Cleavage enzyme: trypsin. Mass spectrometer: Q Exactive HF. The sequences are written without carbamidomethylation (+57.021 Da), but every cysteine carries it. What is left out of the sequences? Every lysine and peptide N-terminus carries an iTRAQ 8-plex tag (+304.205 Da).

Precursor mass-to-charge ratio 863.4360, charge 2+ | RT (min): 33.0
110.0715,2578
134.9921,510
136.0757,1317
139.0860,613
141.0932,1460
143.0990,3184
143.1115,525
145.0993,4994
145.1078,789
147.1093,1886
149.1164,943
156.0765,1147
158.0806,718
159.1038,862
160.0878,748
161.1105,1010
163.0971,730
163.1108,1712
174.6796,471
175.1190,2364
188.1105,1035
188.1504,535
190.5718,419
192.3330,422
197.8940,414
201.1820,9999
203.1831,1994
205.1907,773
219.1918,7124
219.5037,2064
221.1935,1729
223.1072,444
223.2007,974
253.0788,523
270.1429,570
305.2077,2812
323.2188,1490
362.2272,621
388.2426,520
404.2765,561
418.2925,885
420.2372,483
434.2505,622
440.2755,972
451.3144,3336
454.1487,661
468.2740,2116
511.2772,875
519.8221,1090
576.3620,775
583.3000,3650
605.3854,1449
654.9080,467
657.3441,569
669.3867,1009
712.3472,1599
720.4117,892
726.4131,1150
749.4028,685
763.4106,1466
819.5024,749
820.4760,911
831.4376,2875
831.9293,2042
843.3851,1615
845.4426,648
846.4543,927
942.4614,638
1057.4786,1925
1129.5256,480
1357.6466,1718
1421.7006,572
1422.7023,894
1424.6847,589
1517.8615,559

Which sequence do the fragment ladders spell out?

For precursor m/z 863.4360 and charge 2+: neutral mass 1724.857 Da.

The b ladder begins at 1.007 (a proton) and is read from the N-terminus:
b1 468.2740: +467.2667 = Y with the terminal +304.21
b2 583.3000: +115.0260 = D
b3 712.3472: +129.0472 = E
b4 843.3851: +131.0379 = M
b5 942.4614: +99.0763 = V
b6 1057.4786: +115.0172 = D
What is left from the last b ion to MH+ less water: 650.38 = a gap of unknown composition

These singly charged ions give only part of the sequence: YDEMVD[650.38].

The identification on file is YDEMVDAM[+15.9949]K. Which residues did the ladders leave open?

AM[+15.9949]K[+304.2054] accounts for the 650.38 gap (calc. 650.373).
The peptide's calculated mass is 1724.857 Da.

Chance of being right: 0.99
Fragment assignments: 451.31 is y(1), 669.39 is y(3), 468.27 is b(1), 583.30 is b(2), 712.35 is b(3), 843.39 is b(4), 942.46 is b(5), 1057.48 is b(6), 720.41 is y(4)-CH4SO, 440.28 is a(1), 831.44 is parent-CH4SO²⁺, 136.08 is imm Y